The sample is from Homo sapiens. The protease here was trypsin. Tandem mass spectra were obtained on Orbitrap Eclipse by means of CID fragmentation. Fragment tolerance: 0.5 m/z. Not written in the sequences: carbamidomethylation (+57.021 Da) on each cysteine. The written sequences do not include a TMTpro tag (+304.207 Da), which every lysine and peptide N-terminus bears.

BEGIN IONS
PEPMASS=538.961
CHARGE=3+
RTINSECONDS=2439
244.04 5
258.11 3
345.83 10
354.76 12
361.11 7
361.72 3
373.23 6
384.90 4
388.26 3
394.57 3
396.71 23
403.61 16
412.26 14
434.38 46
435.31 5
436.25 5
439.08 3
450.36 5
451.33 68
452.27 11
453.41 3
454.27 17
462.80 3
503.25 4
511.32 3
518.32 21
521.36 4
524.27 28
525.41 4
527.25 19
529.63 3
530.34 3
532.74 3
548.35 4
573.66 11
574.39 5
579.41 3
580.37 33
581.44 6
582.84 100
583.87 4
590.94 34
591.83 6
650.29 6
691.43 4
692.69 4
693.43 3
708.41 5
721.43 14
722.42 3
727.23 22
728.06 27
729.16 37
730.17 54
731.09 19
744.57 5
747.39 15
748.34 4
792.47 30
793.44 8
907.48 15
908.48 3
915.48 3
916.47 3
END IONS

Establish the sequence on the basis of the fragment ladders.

The precursor's neutral mass is 1613.861 Da, given m/z 538.961 and charge 3+.

Take water plus a proton (19.018) as the start and read the y series from the C-terminus:
y1 451.33: +432.31 = K(+304.21)
y2 580.37: +129.04 = E
y3 708.41: +128.04 = Q
Last y ion to MH+: 906.46 = residues left unassigned

b ladder (N-terminus first), start = proton (1.007):
b ion 650.29: +649.28 = residues left unassigned
b ion 721.43: +71.14 = A
b ion 792.47: +71.04 = A
b ion 907.48: +115.01 = D
From the last b ion to the whole peptide (MH+, less water): 689.38 = residues left unassigned

The steps fix {649.28}AADQEK, where a mass stands for residues that they leave open.

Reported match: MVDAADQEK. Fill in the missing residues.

Gap 649.28 -> [TMTpro]-MVD (649.343)
The peptide's calculated mass is 1613.858 Da.

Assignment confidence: very high, 99%
Fragment matches: {"y1+": 451.33, "y2+": 580.37, "y3+": 708.41, "y3++": 354.76, "y4++": 412.26, "b3+": 650.29, "b4+": 721.43, "b5+": 792.47, "b5++": 396.71, "b6+": 907.48, "b6++": 454.27, "b7++": 518.32, "b8++": 582.84, "y3-NH3+": 691.43, "y1+ isotope": 452.27, "y2+ isotope": 581.44, "b4+ isotope": 722.42, "b5+ isotope": 793.44, "b6+ isotope": 908.48}